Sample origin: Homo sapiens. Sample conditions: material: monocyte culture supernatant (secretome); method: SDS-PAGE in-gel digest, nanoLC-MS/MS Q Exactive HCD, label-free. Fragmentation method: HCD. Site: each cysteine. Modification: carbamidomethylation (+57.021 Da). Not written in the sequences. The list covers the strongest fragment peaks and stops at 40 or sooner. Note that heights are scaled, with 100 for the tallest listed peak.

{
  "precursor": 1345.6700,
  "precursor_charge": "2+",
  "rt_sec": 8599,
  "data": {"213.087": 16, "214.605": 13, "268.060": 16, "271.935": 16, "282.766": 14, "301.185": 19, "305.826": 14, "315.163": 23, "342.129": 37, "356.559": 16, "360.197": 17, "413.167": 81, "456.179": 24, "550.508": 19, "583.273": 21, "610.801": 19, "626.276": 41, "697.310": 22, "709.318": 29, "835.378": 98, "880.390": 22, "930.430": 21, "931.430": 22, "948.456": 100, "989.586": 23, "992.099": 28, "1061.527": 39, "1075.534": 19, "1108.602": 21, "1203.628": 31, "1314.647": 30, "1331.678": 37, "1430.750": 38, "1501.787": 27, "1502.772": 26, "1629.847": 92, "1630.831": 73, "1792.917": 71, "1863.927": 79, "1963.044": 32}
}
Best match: SINPDEAVAYGAAVQAAILSGDKSENV as its M+1 isotope, very likely, 90%
Calculated mass: 2688.3243 Da | Cleavages seen: 12 of 26 | From protein: Heat shock cognate 71 kDa protein (HSPA8, P11142) | Species: Homo sapiens | Stretches of unproven order: S1-N3, P4-A7, G11-A12, S20-V27
Ion assignments:
| m/z | ion |
|---|---|
| 835.378 | y8 |
| 948.456 | y9 |
| 1061.527 | y10 |
| 1203.628 | y12 |
| 1331.678 | y13 |
| 1430.750 | y14 |
| 1501.787 | y15 |
| 1629.847 | y17 |
| 1792.917 | y18 |
| 1863.927 | y19 |
| 1963.044 | y20 |
| 315.163 | b3 |
| 931.430 | y9-17 |
| 1314.647 | y13-17 |
| 709.318 | b7-18 |
| 880.390 | b9-17 |
| 213.087 | PD internal |
| 342.129 | PDE internal |
| 413.167 | PDEA internal |
| 583.273 | PDEAVA internal |